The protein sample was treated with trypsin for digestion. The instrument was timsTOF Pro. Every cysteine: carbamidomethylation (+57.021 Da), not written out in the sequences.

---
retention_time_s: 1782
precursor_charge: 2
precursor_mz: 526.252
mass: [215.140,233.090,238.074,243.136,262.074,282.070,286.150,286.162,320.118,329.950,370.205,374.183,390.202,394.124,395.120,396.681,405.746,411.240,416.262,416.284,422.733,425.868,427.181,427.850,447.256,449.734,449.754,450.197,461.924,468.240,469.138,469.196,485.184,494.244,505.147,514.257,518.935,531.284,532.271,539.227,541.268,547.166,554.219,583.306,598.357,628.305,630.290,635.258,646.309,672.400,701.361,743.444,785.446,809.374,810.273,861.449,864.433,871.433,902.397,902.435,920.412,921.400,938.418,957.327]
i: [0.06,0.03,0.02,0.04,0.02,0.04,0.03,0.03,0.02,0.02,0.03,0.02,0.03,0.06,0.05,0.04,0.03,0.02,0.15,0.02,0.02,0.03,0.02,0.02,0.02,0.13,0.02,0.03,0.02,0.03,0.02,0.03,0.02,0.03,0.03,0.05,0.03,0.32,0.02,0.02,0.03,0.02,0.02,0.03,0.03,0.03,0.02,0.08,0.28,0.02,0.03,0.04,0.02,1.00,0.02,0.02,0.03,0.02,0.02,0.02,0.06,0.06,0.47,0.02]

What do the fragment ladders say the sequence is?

The precursor is at m/z 526.252, its charge is 2+, and its neutral mass is 1050.489 Da.

Here is the y series, read from the C-terminus and starting from water plus a proton (19.018):
y 416.262: +397.244 = residues not identified by this step
y 531.284: +115.022 = D
y 646.309: +115.025 = D
y 809.374: +163.065 = Y
y 938.418: +129.044 = E
Difference between MH+ and the last y ion: 113.08 = L/I

The steps fix LEYDD[gap 397.244], where a mass stands for residues that they leave open. Each L may be isoleucine.

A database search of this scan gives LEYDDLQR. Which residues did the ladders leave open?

Gap 397.244 -> LQR (397.244)
Total: 1050.498 Da calculated, 1050.489 Da from the precursor.

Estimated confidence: confident, 99%
Identified fragments: 215.140 is a2; 243.136 is b2; 286.150 is y2-NH3; 394.124 is int. YDD; 396.681 is y6-NH3(2+); 416.262 is y3; 514.257 is y4-NH3; 531.284 is y4; 628.305 is y5-H2O; 646.309 is y5; 809.374 is y6; 920.412 is y7-H2O; 921.400 is y7-NH3; 938.418 is y7